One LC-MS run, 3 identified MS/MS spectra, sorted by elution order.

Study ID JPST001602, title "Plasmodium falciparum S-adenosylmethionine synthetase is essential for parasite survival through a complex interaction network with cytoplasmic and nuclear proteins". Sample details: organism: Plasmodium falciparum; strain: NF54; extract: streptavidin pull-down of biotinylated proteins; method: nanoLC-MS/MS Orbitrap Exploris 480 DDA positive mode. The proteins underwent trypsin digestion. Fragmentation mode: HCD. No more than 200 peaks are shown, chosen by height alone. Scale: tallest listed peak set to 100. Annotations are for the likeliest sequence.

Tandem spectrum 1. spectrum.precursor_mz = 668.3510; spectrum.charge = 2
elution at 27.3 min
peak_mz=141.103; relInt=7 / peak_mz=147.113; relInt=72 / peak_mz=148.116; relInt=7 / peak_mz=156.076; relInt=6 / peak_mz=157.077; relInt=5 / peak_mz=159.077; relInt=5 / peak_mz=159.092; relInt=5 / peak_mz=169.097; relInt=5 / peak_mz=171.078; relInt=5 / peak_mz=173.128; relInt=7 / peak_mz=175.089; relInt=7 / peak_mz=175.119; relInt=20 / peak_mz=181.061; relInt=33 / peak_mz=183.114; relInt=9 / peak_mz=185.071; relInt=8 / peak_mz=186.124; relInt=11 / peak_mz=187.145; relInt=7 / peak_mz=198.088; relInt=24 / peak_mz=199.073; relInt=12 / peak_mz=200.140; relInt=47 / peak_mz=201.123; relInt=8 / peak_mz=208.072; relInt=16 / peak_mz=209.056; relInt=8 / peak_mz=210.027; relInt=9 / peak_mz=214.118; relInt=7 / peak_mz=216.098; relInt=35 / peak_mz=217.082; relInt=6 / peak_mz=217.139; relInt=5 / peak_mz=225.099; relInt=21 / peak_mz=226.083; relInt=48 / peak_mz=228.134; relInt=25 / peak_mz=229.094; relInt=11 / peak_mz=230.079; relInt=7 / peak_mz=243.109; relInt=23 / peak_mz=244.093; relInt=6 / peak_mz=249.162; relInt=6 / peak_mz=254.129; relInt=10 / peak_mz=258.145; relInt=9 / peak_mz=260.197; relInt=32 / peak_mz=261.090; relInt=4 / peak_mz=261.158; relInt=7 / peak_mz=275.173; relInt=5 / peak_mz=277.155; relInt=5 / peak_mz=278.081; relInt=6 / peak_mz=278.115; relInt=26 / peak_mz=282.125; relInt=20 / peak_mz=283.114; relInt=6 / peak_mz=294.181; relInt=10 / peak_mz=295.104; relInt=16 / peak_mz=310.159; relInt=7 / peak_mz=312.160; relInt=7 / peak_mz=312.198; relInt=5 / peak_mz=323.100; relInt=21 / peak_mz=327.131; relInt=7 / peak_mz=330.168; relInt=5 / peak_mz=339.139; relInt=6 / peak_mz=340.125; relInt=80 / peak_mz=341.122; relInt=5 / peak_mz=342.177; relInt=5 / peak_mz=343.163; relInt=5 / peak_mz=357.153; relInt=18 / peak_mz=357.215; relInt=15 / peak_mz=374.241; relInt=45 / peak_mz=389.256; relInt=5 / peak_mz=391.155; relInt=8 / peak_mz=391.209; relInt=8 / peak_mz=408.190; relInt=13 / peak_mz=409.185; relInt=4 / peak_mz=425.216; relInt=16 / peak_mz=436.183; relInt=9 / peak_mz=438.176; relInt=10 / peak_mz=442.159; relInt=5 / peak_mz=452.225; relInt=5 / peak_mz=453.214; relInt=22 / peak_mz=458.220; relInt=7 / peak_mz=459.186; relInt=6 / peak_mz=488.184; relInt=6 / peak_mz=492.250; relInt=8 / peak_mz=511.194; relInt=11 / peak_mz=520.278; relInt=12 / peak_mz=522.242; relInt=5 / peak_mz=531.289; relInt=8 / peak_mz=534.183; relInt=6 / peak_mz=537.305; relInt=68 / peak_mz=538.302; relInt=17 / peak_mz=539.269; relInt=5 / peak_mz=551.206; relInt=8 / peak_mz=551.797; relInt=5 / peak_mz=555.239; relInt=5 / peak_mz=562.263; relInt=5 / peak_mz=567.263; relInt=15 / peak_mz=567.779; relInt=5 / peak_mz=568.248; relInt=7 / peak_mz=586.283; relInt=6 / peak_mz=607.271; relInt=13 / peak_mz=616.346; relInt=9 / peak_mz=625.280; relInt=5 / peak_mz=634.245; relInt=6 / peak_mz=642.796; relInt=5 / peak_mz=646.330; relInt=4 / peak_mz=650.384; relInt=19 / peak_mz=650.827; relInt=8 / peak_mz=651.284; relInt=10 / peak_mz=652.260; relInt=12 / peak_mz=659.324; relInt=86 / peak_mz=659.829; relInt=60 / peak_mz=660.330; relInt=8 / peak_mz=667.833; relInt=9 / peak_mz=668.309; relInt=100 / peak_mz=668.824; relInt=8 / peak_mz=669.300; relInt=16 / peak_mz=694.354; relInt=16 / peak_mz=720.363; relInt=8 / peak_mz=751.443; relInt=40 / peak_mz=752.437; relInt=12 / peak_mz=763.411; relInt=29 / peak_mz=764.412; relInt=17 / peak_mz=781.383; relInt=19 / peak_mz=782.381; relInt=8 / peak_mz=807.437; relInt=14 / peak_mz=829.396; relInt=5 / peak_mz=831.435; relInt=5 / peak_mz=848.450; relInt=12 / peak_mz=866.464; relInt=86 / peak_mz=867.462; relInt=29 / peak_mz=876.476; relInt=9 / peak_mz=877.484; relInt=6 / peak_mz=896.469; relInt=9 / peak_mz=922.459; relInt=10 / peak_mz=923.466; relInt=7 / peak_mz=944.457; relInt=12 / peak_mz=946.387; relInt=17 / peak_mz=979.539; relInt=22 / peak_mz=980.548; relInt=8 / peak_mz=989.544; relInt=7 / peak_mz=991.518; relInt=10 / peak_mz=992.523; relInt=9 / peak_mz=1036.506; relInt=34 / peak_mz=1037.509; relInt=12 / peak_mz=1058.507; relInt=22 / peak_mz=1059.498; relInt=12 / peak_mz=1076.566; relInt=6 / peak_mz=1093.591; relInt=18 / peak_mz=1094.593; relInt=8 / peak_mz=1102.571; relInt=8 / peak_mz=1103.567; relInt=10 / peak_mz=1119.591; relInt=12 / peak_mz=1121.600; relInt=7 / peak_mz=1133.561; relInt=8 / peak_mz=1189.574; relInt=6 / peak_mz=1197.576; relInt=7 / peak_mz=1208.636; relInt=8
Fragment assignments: y1 +K = 147.11; y2 +I = 260.20; y3 +N = 374.24; y4 +Y = 537.31; y5 +I = 650.38; y6 +T = 751.44; y7 +D = 866.46; y9 +NL = 1093.59; b2 +QN = 243.11; b3 +N = 357.15; y3-NH3 = 357.22; y4-NH3 = 520.28; y7-H2O = 848.45; y9-NH3 = 1076.57; b2-H2O = 225.10; b2-NH3 = 226.08; b3-H2O = 339.14; b3-NH3 = 340.13; b4-H2O = 452.23; b4-NH3 = 453.21; b7-H2O = 781.38; b8-H2O = 944.46; int DT-H2O = 199.07; int NL-CO = 200.14; int DT = 217.08; int NL = 228.13; int NN = 229.09; int IY-CO = 249.16; int IY = 277.16; int YN = 278.12; int LDT = 330.17; int NNL = 342.18; int NLD = 343.16; int TIYN = 492.25; y1 isotope = 148.12; b7-H2O isotope = 782.38; y7 isotope = 867.46; y9 isotope = 1094.59
Sequence: QNNLDTIYNIK - confident
Chemical formula: C58H94N16O20

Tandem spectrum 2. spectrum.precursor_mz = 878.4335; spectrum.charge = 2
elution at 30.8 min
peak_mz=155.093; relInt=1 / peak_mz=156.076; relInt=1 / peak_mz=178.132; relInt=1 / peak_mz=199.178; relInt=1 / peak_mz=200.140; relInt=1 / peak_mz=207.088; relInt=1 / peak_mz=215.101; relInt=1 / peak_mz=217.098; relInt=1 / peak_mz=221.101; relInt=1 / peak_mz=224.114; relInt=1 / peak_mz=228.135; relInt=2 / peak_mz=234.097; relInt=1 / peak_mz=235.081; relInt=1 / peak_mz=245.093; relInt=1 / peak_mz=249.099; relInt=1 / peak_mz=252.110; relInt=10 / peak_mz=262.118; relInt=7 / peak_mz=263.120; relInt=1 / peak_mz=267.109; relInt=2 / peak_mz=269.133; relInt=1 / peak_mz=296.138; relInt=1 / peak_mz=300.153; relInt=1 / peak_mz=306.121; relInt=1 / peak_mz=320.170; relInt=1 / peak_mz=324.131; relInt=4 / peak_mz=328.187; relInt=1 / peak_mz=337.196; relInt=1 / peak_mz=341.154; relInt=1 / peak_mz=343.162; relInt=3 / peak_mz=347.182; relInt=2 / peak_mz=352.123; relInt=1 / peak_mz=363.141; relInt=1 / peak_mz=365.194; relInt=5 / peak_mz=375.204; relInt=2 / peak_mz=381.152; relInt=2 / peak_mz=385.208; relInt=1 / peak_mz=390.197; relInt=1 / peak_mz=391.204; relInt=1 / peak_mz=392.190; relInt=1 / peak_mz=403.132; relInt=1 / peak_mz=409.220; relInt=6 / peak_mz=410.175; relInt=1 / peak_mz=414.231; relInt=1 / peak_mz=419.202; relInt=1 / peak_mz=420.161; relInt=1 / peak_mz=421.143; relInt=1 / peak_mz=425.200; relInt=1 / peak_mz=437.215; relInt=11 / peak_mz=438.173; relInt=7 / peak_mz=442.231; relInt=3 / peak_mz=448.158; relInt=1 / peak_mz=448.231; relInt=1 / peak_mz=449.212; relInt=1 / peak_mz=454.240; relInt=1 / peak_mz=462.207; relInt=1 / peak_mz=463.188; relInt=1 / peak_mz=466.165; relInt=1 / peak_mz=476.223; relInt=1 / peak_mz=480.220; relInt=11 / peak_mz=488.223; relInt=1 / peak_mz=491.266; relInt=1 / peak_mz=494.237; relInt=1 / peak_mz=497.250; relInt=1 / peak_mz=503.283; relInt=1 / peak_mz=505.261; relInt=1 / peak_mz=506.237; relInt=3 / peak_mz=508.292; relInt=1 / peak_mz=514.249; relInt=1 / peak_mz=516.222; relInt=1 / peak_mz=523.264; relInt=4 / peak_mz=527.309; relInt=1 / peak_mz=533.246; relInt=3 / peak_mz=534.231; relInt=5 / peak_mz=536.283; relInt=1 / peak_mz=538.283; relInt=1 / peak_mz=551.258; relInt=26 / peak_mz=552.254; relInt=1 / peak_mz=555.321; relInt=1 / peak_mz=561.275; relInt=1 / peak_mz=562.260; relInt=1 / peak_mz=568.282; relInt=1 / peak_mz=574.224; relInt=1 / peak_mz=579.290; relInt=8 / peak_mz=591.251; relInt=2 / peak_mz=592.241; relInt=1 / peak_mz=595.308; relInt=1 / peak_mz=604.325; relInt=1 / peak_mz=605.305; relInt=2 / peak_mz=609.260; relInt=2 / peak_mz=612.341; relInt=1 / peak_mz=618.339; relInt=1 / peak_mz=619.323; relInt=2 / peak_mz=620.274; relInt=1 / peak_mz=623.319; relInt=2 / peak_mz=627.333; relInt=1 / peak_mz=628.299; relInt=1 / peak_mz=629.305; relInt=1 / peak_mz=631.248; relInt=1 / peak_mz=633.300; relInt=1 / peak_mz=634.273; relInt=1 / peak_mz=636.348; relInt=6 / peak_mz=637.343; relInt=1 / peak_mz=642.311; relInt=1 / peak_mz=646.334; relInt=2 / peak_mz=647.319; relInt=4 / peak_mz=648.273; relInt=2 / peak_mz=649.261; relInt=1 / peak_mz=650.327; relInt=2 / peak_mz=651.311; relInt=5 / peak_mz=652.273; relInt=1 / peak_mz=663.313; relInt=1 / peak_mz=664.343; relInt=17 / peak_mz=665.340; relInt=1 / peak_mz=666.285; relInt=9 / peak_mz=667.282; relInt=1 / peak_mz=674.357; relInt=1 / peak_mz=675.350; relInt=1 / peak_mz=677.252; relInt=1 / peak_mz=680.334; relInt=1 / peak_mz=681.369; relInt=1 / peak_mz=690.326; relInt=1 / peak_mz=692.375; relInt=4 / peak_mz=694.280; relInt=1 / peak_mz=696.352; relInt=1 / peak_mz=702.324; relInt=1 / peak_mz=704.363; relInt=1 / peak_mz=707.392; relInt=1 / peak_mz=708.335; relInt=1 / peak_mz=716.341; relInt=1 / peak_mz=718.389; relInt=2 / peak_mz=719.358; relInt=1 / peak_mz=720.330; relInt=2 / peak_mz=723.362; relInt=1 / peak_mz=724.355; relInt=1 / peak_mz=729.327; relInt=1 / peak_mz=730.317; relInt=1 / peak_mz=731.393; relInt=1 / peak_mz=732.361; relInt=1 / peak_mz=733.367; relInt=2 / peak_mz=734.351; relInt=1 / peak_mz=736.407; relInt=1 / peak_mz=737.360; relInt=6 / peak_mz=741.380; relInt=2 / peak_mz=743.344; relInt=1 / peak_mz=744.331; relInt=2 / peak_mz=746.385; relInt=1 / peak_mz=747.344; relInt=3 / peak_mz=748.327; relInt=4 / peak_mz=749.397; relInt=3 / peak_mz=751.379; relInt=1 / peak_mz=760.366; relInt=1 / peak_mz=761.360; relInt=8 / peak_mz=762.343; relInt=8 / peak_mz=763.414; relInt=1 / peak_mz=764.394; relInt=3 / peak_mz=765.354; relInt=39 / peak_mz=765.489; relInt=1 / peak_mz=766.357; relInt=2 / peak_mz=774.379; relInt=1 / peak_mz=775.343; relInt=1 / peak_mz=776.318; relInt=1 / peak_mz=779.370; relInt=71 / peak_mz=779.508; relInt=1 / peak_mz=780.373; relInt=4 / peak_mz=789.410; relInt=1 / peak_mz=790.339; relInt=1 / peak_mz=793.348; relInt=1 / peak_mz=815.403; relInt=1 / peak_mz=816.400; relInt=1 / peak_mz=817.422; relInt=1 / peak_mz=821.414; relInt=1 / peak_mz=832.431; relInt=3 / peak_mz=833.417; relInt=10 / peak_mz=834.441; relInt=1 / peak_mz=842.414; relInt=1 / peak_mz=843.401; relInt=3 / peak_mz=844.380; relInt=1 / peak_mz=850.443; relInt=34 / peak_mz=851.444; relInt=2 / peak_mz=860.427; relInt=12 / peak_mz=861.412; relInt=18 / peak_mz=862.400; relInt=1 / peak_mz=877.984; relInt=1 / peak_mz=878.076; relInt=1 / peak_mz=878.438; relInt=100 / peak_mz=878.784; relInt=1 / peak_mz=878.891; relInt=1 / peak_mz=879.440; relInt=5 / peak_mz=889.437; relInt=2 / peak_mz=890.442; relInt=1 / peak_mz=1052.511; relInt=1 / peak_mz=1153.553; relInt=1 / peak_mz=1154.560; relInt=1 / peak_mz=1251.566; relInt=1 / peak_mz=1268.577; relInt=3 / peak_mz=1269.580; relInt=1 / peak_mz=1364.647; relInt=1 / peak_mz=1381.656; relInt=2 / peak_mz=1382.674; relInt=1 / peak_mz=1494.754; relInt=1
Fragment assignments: y3 +QDK = 390.20; y4 +L = 503.28; y5 +T = 604.33; y8 +GNN = 889.44; y9 +Y = 1052.51; y10 +T = 1153.55; y11 +D = 1268.58; y12 +I = 1381.66; b2 +FN = 262.12; b3 +I = 375.20; b6 +IDT = 704.36; y7-NH3 = 815.40; y10-H2O++ = 568.28; y11-NH3 = 1251.57; y12-NH3 = 1364.65; b2-NH3 = 245.09; parent++ = 878.44; b2 isotope = 263.12; y7-NH3 isotope = 816.40; y8 isotope = 890.44; y10 isotope = 1154.56; y11 isotope = 1269.58
Sequence: FNIIDTYGNNTLQDK - fairly confident
Chemical formula: C77H118N20O27

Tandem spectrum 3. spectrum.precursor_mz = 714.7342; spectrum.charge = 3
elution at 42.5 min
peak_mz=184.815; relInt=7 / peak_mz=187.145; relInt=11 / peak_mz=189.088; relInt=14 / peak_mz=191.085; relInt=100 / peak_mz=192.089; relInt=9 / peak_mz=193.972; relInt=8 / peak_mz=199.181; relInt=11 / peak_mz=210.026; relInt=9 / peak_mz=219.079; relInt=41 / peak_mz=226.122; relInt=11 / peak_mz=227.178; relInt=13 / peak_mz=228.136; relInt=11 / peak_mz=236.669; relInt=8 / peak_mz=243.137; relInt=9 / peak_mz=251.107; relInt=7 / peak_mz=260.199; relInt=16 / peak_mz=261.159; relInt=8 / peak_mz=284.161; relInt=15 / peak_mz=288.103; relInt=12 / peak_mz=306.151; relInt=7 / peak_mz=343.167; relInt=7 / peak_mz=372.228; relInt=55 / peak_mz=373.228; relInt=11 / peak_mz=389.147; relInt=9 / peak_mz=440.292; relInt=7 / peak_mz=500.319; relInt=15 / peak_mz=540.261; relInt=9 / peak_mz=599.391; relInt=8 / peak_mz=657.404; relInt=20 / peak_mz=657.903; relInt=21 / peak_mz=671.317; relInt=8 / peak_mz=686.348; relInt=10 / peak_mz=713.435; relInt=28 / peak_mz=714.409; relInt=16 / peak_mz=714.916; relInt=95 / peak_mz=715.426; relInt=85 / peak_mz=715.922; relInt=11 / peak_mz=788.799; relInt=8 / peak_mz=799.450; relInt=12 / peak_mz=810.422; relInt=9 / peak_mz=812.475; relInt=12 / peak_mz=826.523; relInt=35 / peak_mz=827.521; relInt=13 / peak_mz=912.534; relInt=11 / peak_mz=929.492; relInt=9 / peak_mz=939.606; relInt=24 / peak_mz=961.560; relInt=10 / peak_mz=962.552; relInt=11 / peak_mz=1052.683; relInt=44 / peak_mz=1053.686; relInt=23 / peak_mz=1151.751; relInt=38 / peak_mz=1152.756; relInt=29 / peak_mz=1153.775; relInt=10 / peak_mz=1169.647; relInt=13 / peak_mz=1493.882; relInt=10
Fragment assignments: y3 +PQK = 372.23; y4 +K = 500.32; y5 +V = 599.39; y7 +LN = 826.52; y8 +L = 939.61; y9 +L = 1052.68; y10 +V = 1151.75; y13 +DNI = 1493.88; y17++ = 962.55; b2 +SM = 219.08; b3-H2O = 288.10; b4-H2O = 389.15; a2 = 191.09; int ST = 189.09; int LL-CO = 199.18; int LL = 227.18; int NI = 228.14; a2 isotope = 192.09; y3 isotope = 373.23; y7 isotope = 827.52; y9 isotope = 1053.69; y10 isotope = 1152.76
Sequence: SMSTLEDNIVLLLNVKPQK - confident
Chemical formula: C94H164N24O30S